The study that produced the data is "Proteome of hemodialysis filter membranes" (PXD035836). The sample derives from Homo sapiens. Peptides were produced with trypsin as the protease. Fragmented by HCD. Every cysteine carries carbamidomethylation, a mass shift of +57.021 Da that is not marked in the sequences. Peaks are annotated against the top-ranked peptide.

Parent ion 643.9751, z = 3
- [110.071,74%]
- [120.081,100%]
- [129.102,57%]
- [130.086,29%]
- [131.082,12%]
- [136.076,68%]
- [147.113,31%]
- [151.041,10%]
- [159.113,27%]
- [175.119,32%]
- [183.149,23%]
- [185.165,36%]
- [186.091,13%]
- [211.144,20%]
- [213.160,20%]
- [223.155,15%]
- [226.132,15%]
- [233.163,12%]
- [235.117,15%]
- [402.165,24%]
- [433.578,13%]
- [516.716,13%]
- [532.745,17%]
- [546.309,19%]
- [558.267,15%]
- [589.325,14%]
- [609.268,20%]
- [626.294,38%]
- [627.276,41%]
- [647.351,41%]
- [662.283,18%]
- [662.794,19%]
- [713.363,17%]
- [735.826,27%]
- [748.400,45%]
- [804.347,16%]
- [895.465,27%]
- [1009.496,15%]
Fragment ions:
y1 +R	175.119
y5	546.309
y6 +T	647.351
y7 +T	748.400
y8 +F	895.465
y9 +N	1009.496
b2 +LV	213.160
a2	185.165
Imm-F	120.081
Imm-Y	136.076
Putative peptide: LVYANECANFTTNVSAR
P(correct): 90%
Modifications: only the fixed ones; Calculated monoisotopic mass: 1928.9051 Da; Error: -0.8 ppm; Explained intensity: 38%; Bonds covered: 7 of 16; From protein: Ankyrin-1 (ANK1, P16157); Residues: 1194-1210; Neutral mass: 1928.903 Da